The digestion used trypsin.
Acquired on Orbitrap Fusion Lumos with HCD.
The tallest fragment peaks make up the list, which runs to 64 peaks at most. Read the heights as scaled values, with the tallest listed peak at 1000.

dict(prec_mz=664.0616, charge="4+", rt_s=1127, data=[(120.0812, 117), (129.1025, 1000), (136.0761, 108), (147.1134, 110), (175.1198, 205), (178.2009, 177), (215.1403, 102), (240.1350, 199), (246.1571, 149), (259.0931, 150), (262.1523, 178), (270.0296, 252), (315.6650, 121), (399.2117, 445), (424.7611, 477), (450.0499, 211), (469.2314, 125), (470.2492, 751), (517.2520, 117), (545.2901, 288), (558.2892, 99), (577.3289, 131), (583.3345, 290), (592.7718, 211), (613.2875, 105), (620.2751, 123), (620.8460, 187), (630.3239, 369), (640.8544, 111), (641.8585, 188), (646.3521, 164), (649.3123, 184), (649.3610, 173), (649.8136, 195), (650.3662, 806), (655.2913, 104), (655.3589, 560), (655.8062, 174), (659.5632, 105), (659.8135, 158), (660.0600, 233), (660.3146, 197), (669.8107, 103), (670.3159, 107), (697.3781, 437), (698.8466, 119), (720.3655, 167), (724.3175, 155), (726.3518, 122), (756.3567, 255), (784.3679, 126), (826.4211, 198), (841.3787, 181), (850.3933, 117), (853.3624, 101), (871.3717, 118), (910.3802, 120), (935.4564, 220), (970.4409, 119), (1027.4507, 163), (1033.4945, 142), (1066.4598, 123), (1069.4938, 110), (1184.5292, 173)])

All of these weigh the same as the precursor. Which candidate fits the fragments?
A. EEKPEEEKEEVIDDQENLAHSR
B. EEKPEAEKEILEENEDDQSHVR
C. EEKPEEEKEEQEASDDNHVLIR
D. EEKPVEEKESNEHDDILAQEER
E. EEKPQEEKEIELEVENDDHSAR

(A)
b and y ions matched: 15 for A, 4 for B, 6 for C, 5 for D and 5 for E.

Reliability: 99%
Fragment ions: 470.2492 y4, 399.2117 y3, 697.3781 y6, 583.3345 y5, 756.3567 y19³⁺, 660.0600 precursor-NH3⁴⁺ M+1, 592.7718 y10²⁺, 175.1198 y1, 826.4211 y7, 660.3146 precursor-NH3⁴⁺ M+2, 649.8136 y11²⁺ M+1, 649.3123 y11²⁺, 841.3787 b14-H2O²⁺, 262.1523 y2, 1184.5292 y10, 1027.4507 b17-NH3²⁺, 659.8135 precursor-NH3⁴⁺, 724.3175 b6-H2O, 259.0931 b2, 469.2314 y8-NH3²⁺, 620.2751 b10-H2O²⁺, 726.3518 b12-H2O²⁺, 698.8466 y12²⁺, 871.3717 b7, 670.3159 b11-H2O²⁺ M+1, 613.2875 b5, 659.5632 precursor-H2O⁴⁺, 669.8107 b11-H2O²⁺, 853.3624 b7-H2O